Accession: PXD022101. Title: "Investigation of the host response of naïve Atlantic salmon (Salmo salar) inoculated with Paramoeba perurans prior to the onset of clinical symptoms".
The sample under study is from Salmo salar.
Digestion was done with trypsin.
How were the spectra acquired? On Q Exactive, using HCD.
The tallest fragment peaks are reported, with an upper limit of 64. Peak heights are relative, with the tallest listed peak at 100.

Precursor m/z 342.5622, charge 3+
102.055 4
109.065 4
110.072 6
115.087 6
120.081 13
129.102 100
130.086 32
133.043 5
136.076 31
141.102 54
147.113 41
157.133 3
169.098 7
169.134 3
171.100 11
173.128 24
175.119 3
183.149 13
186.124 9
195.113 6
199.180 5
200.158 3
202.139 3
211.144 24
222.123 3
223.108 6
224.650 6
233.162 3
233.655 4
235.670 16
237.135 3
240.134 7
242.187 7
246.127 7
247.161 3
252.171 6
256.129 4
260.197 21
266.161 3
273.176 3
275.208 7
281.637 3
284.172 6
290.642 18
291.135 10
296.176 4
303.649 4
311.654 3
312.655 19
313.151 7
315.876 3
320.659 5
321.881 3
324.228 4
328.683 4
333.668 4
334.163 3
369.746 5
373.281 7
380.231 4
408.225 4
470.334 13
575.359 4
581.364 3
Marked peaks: y1 +K at 147.113; y2 +I at 260.197; y3 +L at 373.281; y4 +P at 470.334; y4 2+ at 235.670; y1-H2O at 129.102; y1-NH3 at 130.086; y2-H2O at 242.187; y5-H2O at 581.364; int PLI at 324.228; imm. E at 102.055
Rank 1: K[+57.0215]KLEPLIK
Match confidence: 70%
Competing matches: none
Observed mass: 1024.665 Da